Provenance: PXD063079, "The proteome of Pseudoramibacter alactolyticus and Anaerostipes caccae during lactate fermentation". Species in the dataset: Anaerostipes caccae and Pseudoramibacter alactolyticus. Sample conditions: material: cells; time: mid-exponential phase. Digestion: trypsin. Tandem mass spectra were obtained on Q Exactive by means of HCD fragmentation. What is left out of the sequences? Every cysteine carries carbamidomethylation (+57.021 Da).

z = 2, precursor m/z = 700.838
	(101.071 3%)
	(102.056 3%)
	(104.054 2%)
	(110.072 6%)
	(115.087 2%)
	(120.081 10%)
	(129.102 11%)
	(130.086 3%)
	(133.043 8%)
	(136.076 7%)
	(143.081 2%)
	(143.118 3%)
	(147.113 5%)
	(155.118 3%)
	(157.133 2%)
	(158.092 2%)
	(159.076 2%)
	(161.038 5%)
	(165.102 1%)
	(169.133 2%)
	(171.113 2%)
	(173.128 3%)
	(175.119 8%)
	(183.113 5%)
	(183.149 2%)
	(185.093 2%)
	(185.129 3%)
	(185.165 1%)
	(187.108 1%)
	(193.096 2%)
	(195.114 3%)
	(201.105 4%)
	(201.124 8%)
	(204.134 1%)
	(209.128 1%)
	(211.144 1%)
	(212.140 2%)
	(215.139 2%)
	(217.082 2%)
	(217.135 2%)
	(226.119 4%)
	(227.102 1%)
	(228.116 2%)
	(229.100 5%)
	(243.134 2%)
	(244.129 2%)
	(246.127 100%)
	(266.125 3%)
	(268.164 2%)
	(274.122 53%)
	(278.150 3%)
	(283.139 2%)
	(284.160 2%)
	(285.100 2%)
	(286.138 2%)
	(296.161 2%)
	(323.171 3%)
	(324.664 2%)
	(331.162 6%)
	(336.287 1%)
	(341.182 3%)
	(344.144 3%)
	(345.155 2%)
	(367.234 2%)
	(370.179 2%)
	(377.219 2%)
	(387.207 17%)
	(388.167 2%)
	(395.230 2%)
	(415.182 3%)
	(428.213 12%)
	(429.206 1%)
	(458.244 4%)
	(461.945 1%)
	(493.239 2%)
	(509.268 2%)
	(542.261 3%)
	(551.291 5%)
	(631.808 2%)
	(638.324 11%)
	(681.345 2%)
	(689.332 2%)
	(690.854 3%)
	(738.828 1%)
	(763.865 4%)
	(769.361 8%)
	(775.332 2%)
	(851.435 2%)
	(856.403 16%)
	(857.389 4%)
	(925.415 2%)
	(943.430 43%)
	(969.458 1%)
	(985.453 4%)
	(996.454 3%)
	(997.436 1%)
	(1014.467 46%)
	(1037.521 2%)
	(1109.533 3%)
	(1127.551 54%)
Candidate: CILASSMSGFTAR - firm, 99%
Backbone bonds with an ion: 8 of 12; Residues whose order the peaks leave open: C1-I2, G9-A12
Ions assigned: 246.127 -> a2, 1127.551 -> y11, 274.122 -> b2, 1014.467 -> y10, 943.430 -> y9, 387.207 -> b3, 856.403 -> y8, 638.324 -> y6, 120.081 -> Imm-F, 769.361 -> y7, 175.119 -> y1, 133.043 -> a1, 551.291 -> y5, 458.244 -> b4, 185.129 -> internal-LA, 996.454 -> y10-H2O, 1109.533 -> y11-H2O, 159.076 -> internal-AS, 104.054 -> Imm-M, 157.133 -> internal-LA-CO, 925.415 -> y9-H2O, 158.092 -> y1-NH3, 997.436 -> y10-NH3